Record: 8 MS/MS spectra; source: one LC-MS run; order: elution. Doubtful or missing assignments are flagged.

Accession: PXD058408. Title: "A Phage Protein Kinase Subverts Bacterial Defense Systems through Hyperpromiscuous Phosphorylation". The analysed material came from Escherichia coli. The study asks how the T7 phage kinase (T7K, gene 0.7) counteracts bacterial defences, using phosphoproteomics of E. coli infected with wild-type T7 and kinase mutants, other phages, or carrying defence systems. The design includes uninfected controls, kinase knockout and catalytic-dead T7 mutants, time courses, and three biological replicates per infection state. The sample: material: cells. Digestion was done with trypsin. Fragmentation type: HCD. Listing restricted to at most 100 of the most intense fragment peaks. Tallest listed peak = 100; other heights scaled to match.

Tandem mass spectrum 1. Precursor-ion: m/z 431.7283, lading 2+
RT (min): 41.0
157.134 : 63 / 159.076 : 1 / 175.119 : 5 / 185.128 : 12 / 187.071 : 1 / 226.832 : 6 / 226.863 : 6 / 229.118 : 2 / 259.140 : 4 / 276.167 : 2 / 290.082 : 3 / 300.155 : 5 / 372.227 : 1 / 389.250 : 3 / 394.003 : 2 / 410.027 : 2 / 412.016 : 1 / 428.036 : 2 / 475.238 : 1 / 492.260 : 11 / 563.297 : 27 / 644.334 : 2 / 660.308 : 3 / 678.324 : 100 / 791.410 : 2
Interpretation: AIDACITR (almost certain)
Precursor neutral mass: 861.442 Da
Assignments:
157.134 → a2
159.076 → DA-CO internal
175.119 → y1
185.128 → b2
187.071 → DA internal
229.118 → ID internal
259.140 → y2-NH3
276.167 → y2
290.082 → DAC internal
300.155 → b3
372.227 → y3-NH3
389.250 → y3
475.238 → y4-NH3
492.260 → y4
563.297 → y5
660.308 → y6-H2O
678.324 → y6
791.410 → y7

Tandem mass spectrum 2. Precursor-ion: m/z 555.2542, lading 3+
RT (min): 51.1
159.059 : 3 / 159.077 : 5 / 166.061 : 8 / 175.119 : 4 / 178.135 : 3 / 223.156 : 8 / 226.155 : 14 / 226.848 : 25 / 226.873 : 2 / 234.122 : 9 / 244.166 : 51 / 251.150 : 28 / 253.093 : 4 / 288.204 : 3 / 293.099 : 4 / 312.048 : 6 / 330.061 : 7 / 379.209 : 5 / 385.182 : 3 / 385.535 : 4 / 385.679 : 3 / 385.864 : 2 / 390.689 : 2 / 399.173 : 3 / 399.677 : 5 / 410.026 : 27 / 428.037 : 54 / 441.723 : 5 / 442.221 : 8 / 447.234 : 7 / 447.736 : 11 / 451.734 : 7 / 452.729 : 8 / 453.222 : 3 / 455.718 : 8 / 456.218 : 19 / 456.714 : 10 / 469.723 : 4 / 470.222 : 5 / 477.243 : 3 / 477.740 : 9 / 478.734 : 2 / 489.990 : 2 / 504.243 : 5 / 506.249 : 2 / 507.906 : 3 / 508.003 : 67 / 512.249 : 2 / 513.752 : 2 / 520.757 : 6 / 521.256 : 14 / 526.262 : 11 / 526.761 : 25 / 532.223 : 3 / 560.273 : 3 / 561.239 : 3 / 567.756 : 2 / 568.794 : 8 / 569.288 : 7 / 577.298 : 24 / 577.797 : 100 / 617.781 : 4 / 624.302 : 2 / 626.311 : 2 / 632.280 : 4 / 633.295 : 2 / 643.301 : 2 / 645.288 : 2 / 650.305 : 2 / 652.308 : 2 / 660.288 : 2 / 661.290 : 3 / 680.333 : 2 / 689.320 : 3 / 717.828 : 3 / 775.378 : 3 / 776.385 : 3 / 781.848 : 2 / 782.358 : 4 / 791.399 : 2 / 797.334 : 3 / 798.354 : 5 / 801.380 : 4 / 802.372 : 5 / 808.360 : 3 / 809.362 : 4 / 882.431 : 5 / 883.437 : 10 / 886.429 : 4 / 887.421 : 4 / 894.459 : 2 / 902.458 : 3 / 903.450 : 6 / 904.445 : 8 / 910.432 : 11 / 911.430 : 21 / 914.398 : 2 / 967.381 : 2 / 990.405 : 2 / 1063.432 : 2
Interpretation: TGELSIHC[Glutathione]TELR (less likely)
Precursor neutral mass: 1662.741 Da
Assignments:
159.077 → b2
175.119 → y1
288.204 → y2
470.222 → b5-H2O
532.223 → y6²⁺
632.280 → y8²⁺
781.848 → y11²⁺
1063.432 → y6

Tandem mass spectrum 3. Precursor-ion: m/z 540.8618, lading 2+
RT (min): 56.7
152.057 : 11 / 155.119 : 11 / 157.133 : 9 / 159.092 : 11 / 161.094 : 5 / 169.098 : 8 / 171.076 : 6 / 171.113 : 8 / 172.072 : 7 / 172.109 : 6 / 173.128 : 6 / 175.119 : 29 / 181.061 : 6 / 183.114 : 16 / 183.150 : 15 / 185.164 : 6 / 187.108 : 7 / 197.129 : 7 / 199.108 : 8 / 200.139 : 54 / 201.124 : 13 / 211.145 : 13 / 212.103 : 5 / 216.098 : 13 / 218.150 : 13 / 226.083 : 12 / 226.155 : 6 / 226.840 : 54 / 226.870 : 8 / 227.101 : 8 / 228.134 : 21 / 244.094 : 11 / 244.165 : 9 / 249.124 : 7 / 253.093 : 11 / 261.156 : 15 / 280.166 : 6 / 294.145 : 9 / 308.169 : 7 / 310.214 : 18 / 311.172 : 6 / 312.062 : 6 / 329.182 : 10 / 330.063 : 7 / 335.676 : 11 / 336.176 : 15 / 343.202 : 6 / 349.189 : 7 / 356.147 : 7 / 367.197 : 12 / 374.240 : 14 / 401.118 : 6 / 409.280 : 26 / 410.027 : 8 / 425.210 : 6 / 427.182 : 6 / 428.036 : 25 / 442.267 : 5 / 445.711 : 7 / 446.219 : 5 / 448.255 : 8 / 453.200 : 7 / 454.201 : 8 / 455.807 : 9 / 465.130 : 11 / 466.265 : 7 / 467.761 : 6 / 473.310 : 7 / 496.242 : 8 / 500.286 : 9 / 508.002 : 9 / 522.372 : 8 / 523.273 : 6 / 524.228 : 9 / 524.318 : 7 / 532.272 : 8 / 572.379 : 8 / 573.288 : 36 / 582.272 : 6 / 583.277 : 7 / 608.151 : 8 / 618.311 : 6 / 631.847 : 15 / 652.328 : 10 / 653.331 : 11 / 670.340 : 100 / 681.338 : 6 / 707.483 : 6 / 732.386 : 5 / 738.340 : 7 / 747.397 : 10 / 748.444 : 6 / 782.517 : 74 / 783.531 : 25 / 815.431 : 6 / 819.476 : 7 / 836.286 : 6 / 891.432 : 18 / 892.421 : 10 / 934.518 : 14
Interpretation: GLKPIVVINK (more likely than not)
Precursor neutral mass: 1079.709 Da
Assignments:
171.113 → b2
261.156 → y2
374.240 → y3
455.807 → y8²⁺
473.310 → y4
572.379 → y5
707.483 → b7
782.517 → y7

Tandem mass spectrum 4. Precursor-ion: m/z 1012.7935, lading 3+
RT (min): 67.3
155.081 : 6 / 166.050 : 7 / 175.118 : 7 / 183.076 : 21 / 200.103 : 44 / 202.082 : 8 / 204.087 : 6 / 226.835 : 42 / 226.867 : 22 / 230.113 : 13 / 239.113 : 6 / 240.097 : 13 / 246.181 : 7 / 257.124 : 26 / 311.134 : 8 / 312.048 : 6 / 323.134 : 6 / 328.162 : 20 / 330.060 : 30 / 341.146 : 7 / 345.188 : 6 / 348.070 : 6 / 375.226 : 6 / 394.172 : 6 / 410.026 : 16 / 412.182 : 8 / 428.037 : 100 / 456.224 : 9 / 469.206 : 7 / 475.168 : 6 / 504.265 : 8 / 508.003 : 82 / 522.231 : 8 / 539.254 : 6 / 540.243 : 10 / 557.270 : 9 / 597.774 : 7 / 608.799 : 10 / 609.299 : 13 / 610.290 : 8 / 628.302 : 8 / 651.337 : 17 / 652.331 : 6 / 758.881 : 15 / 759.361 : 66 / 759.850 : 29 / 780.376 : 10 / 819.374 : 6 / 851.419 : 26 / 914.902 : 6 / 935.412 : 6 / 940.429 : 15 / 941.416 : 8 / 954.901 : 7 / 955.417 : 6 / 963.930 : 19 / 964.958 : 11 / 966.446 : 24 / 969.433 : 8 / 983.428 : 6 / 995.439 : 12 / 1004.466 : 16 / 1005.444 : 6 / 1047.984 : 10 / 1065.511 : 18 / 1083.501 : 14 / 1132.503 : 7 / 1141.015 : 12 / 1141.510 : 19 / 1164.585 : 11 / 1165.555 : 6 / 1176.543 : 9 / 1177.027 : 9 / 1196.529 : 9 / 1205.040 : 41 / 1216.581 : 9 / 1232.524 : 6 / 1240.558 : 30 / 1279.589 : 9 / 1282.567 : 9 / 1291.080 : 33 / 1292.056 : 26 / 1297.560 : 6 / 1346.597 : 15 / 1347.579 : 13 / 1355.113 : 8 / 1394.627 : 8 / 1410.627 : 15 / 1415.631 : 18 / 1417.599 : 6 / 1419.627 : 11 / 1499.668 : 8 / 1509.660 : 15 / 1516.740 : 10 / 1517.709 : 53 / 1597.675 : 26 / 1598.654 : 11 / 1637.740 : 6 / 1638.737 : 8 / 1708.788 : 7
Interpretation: AQQQTAGADASANNAKDDDVVDAEFEEVK (almost certain)
Precursor neutral mass: 3035.359 Da
Assignments:
183.076 → b2-NH3
200.103 → b2
230.113 → TAG internal
246.181 → y2
311.134 → b3-NH3
328.162 → b3
375.226 → y3
456.224 → b4
504.265 → y4
539.254 → b5-H2O
540.243 → b5-NH3
557.270 → b5
610.290 → b6-H2O
628.302 → b6
651.337 → y5
780.376 → y6
819.374 → y14²⁺
851.419 → y7
966.446 → y8
995.439 → y18-H2O²⁺
1004.466 → y18²⁺
1047.984 → y19²⁺
1065.511 → y9
1083.501 → y20²⁺
1132.503 → y21-NH3²⁺
1141.015 → y21²⁺
1141.510 → y21²⁺ iso1
1164.585 → y10
1176.543 → y22²⁺
1196.529 → b13-H2O
1205.040 → y23²⁺
1240.558 → y24²⁺
1279.589 → y11
1282.567 → y25-NH3²⁺
1291.080 → y25²⁺
1346.597 → y26-NH3²⁺
1355.113 → y26²⁺
1394.627 → y12
1410.627 → y27-NH3²⁺
1509.660 → y13
1637.740 → y14
1638.737 → y14 iso1
1708.788 → y15

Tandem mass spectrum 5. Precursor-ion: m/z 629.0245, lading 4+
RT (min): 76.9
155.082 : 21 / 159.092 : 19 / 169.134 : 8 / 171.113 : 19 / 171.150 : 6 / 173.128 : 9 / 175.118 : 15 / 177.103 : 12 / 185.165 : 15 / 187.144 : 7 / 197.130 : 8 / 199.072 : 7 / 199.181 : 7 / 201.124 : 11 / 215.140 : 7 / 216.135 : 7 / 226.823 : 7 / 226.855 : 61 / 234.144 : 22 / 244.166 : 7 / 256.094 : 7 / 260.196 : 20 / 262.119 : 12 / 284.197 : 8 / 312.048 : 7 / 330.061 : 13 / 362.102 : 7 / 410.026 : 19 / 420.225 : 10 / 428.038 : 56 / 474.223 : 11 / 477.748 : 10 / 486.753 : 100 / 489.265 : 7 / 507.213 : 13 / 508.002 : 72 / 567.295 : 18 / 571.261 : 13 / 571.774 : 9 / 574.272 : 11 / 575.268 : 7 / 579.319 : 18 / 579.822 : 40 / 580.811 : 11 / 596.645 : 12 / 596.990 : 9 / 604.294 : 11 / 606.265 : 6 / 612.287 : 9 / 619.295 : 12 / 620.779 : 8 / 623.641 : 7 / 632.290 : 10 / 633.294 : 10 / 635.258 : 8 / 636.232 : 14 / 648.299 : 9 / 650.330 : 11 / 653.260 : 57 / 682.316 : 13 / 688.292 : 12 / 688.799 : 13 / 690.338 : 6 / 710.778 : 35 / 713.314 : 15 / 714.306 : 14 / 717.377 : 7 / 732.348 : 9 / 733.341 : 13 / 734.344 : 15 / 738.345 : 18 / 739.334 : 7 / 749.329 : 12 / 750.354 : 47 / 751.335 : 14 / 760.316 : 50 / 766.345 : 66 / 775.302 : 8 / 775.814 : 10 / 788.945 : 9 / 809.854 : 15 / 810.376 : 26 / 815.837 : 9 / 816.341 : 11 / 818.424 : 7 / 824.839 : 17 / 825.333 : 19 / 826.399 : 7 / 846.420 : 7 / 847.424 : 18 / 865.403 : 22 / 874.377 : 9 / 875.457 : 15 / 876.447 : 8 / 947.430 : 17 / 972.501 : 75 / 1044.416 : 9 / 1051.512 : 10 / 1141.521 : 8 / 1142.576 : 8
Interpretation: KYDMDLVVC[Glutathione]GHHQDFWSK (highly likely)
Precursor neutral mass: 2512.069 Da
Assignments:
159.092 → immonium W
216.135 → y2-H2O
234.144 → y2
362.102 → DMD internal
420.225 → y3
474.223 → y7²⁺
567.295 → y4
571.261 → y9²⁺
635.258 → b5-H2O
636.232 → b5-NH3
653.260 → b5
682.316 → y5
738.345 → a6
749.329 → b6-NH3
766.345 → b6
775.302 → y10²⁺
810.376 → y6
815.837 → y11-H2O²⁺
816.341 → y11-H2O²⁺ iso1
824.839 → y11²⁺
825.333 → y11²⁺ iso1
865.403 → b7
874.377 → y12²⁺
947.430 → y7
1141.521 → y9

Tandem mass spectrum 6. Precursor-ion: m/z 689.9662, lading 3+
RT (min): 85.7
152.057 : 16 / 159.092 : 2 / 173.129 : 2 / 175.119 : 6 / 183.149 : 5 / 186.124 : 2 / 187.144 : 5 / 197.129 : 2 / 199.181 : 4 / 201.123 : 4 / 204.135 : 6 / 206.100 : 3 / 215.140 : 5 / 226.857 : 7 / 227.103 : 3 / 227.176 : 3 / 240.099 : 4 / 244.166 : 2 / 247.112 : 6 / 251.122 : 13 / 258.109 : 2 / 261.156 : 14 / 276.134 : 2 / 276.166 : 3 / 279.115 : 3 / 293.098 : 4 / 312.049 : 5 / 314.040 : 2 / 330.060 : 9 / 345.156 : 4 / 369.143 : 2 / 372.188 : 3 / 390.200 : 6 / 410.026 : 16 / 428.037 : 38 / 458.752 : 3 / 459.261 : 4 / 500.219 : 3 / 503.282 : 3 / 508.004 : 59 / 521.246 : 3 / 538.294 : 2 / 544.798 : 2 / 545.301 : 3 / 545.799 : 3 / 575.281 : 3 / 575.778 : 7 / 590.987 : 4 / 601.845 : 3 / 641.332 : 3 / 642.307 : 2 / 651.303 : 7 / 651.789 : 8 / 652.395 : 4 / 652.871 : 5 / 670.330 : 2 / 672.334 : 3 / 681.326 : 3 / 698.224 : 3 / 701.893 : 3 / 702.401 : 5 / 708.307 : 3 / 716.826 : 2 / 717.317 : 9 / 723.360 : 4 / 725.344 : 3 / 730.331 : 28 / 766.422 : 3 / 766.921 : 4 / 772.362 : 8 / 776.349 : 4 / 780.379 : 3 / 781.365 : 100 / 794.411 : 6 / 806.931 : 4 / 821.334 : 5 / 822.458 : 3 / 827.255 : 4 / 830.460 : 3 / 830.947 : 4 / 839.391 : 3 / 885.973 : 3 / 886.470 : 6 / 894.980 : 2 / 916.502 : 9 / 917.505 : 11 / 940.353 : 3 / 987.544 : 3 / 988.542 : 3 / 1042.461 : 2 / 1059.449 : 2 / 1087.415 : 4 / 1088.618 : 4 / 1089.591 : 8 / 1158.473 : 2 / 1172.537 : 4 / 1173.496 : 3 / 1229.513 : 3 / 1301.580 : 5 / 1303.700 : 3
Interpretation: AAENNPELAAFIDEC[Glutathione]R (about even)
Precursor neutral mass: 2066.877 Da
Assignments:
175.119 → y1
369.143 → b4-NH3
500.219 → b5
708.307 → b7-H2O
827.255 → y4
839.391 → b8
940.353 → y5
1087.415 → y6
1158.473 → y7
1229.513 → y8

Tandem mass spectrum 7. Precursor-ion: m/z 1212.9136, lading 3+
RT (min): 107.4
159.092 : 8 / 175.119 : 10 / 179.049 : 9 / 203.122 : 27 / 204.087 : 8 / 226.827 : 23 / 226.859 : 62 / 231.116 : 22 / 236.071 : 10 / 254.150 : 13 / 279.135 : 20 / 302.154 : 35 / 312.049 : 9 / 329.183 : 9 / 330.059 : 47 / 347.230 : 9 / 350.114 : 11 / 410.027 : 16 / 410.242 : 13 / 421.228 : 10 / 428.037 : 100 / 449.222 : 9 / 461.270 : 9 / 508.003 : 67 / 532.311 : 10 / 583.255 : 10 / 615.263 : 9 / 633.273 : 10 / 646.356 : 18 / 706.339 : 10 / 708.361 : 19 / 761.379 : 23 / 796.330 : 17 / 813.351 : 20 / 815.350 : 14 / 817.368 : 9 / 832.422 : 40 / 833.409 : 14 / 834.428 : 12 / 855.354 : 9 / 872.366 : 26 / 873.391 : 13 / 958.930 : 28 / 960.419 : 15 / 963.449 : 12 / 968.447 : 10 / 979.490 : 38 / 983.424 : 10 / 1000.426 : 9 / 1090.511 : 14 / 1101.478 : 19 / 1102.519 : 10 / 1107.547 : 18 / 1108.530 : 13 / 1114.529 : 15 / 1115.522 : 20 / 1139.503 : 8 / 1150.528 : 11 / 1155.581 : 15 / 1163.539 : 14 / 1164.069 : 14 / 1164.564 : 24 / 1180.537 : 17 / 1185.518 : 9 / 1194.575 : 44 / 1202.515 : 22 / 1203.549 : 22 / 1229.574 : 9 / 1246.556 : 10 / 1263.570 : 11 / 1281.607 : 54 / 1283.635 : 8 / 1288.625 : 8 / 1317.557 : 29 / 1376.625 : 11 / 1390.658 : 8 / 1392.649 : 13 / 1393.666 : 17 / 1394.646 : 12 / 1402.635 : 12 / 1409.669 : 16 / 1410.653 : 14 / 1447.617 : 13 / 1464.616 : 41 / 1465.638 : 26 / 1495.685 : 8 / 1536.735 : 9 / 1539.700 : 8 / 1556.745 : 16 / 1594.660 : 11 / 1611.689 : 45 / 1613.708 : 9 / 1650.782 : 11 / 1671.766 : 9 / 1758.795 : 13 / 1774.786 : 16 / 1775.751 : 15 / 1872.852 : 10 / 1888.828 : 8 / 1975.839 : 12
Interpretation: GTLGVDYKPGNWTFNLNSDFQSSQFADNANTVK selected as M+1 (highly likely)
Precursor neutral mass: 3635.719 Da (M+1 peak)
Assignments:
159.092 → immonium W
254.150 → b3-H2O
329.183 → b4
347.230 → y3
410.242 → b5-H2O
461.270 → y4
532.311 → y5
646.356 → y6
706.339 → b7
761.379 → y7
832.422 → y8
834.428 → b8
979.490 → y9
1090.511 → y10-NH3
1107.547 → y10
1115.522 → y20-NH3²⁺
1194.575 → y11
1281.607 → y12
1288.625 → b12
1392.649 → y13-NH3
1393.666 → b25-H2O²⁺
1402.635 → b25²⁺
1409.669 → y13
1495.685 → b27²⁺
1536.735 → b14
1539.700 → y14-NH3
1556.745 → y14
1650.782 → b15
1671.766 → y15
1758.795 → y16
1872.852 → y17

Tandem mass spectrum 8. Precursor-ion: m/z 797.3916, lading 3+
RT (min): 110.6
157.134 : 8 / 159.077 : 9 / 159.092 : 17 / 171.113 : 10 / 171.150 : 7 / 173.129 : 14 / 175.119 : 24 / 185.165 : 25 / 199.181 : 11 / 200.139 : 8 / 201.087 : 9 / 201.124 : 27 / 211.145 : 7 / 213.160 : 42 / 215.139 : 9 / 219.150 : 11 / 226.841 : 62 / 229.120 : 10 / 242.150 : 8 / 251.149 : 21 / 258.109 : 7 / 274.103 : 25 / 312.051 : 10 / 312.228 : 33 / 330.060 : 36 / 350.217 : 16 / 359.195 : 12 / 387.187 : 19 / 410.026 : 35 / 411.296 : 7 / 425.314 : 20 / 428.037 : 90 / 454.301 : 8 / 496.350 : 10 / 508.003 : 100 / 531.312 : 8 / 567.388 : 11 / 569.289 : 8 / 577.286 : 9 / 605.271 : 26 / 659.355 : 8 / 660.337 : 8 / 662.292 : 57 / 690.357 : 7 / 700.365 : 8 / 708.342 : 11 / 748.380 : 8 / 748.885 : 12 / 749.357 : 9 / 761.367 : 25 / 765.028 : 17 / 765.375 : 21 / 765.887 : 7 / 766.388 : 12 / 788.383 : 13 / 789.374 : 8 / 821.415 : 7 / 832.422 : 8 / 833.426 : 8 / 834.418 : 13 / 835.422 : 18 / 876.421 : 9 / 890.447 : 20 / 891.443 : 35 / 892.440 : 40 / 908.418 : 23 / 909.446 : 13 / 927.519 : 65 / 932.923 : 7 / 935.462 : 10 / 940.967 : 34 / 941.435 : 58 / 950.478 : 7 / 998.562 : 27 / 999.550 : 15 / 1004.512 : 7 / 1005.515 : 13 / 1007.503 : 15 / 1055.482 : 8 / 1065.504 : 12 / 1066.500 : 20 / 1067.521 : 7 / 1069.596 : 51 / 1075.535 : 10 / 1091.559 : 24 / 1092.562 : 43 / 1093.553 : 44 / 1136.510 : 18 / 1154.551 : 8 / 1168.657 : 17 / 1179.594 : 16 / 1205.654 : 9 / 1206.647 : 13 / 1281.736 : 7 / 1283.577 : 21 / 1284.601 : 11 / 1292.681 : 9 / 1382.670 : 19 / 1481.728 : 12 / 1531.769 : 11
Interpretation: DINLDIHEGEFVVFVGPSGC[Carbamidomethyl]GK selected as M+1 (highly likely)
Precursor neutral mass: 2389.153 Da (M+1 peak)
Assignments:
201.124 → a2
229.120 → b2
605.271 → y6
662.292 → y7
761.367 → y8
821.415 → b7
908.418 → y9
1004.512 → b19-H2O²⁺
1007.503 → y10
1136.510 → b10
1283.577 → b11
1382.670 → b12
1481.728 → b13